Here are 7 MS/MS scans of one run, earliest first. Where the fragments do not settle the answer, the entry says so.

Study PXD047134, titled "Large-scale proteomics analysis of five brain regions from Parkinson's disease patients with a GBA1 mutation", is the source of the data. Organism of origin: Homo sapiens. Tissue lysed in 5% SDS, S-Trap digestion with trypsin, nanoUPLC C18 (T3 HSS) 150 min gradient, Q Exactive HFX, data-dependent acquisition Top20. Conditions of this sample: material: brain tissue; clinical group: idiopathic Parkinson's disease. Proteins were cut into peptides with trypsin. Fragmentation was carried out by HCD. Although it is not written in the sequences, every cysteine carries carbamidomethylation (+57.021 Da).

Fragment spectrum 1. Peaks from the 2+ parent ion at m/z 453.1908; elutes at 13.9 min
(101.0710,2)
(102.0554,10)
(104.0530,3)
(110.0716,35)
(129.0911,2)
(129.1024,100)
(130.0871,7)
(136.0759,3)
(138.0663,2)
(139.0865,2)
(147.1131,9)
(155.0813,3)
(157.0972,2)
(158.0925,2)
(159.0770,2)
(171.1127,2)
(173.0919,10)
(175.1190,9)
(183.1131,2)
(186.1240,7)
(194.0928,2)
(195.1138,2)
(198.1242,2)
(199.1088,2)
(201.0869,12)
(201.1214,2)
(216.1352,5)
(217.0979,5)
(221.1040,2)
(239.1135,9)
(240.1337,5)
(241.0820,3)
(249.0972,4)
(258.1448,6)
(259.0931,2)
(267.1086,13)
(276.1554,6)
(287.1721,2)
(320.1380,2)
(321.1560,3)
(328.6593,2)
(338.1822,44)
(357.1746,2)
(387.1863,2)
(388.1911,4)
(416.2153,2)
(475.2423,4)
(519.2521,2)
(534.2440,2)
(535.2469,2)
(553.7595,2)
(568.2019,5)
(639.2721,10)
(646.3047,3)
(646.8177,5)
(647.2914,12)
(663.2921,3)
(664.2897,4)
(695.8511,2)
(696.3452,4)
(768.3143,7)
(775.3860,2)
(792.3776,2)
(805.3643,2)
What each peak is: none
Plausible peptides: no peptide assigned
Precursor neutral mass: 904.367 Da

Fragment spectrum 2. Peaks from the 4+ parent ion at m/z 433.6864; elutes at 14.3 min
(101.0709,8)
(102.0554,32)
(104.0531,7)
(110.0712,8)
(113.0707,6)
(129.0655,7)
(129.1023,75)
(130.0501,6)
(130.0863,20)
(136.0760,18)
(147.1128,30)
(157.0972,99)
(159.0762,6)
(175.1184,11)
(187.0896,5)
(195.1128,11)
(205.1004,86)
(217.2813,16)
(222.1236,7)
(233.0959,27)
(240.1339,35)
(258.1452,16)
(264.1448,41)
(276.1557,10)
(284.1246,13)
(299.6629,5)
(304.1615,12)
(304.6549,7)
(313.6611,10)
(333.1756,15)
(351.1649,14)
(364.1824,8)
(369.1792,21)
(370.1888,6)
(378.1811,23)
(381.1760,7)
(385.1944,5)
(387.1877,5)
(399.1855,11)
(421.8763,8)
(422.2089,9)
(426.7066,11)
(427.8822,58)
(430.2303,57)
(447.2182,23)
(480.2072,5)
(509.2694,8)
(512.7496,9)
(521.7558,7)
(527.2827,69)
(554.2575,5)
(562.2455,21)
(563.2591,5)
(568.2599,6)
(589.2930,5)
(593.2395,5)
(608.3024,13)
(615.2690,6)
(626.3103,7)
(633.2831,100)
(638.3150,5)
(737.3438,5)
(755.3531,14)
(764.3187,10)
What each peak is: 175.1184 [y1], 304.1615 [y2], 593.2395 [y4], 568.2599 [y9^2], 102.0554 [a1], 110.0712 [imm. H]
Plausible peptides:
1. EENSHSKPETCEER - 35%
2. something else - 65%
Precursor neutral mass: 1730.716 Da
Likely interfering peptide: EKEKEEPPGEK (3+), giving 147.1128 [y1], 258.1452 [b2], 276.1557 [y2], 333.1756 [y3], 387.1877 [b3], 430.2303 [y4], 527.2827 [y5]

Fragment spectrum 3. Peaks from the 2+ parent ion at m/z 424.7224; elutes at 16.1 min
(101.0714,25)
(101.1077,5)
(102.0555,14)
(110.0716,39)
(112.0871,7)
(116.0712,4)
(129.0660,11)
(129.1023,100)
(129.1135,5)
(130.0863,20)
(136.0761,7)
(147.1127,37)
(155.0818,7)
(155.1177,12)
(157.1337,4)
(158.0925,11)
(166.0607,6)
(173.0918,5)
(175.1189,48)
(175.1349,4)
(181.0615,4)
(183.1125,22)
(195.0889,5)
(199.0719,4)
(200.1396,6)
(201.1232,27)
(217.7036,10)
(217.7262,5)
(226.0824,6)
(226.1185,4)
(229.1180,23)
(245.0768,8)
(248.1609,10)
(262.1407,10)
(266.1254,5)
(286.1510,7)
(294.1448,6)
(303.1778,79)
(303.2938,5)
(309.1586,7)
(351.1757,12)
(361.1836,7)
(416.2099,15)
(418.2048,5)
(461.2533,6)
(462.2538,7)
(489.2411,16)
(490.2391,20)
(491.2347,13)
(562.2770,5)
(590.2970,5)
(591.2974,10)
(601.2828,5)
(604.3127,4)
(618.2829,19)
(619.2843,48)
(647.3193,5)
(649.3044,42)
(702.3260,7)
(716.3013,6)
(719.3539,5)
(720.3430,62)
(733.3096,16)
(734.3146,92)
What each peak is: none
Plausible peptides: none found
Precursor neutral mass: 847.430 Da

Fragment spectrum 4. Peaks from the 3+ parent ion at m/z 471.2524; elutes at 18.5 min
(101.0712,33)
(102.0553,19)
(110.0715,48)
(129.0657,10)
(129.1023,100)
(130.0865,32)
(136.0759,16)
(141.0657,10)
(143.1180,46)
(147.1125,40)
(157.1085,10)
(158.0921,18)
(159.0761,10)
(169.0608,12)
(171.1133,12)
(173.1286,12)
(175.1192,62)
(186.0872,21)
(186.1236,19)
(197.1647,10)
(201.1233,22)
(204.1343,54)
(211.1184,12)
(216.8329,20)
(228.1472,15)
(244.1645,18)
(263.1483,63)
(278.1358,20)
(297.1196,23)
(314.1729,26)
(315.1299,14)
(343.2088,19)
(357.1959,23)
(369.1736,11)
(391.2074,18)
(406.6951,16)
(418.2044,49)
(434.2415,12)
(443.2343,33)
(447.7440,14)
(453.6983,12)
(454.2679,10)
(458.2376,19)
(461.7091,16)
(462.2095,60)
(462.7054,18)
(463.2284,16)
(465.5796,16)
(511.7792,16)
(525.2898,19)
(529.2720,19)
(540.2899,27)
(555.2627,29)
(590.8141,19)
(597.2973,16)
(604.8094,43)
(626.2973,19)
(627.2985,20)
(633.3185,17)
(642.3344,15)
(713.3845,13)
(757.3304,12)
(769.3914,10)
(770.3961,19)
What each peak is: none
Plausible peptides: unidentified
Precursor neutral mass: 1410.735 Da

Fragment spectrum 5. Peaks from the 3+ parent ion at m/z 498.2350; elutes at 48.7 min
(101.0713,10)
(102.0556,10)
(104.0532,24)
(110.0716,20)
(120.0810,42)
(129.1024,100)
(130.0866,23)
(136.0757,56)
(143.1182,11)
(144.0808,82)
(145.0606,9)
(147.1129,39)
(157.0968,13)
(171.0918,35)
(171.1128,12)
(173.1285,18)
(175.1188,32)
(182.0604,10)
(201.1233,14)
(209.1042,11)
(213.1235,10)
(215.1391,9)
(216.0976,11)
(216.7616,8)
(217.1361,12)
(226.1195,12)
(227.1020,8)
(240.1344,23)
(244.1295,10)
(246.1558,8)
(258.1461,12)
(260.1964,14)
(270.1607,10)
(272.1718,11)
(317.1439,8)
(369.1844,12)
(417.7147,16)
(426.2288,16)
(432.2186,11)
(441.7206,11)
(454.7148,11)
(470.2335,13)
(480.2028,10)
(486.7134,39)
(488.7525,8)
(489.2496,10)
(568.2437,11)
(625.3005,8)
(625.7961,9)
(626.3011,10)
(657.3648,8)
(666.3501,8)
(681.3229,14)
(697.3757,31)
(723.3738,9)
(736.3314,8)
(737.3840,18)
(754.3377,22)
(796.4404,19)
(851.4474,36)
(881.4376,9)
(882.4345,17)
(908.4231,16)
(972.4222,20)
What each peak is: none
Plausible peptides: unknown
Precursor neutral mass: 1491.683 Da

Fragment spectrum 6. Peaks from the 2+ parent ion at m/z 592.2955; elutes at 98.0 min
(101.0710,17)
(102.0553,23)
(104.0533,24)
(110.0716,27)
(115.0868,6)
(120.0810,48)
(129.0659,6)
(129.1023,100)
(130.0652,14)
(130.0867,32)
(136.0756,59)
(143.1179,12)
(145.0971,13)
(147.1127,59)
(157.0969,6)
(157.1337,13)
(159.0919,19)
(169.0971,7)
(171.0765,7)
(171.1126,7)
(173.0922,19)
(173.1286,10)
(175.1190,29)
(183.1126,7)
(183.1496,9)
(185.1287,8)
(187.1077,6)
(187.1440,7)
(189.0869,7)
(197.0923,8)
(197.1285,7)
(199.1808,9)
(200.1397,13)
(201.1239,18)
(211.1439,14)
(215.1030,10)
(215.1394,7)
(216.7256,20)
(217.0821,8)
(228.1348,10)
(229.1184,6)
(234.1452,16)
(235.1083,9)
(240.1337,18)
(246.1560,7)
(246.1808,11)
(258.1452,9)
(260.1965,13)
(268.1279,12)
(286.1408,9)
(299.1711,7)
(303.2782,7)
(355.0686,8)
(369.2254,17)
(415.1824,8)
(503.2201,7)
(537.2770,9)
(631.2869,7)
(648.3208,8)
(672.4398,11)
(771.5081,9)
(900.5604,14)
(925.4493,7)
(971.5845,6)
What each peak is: none
Plausible peptides: no reliable match
Precursor neutral mass: 1182.576 Da

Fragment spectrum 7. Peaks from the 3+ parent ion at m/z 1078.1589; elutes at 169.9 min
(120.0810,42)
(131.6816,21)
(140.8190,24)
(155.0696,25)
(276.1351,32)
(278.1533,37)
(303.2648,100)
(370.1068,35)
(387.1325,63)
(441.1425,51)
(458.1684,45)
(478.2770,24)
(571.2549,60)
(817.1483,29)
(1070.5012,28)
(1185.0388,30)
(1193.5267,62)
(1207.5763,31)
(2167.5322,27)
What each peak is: none
Plausible peptides: none found
Precursor neutral mass: 3231.455 Da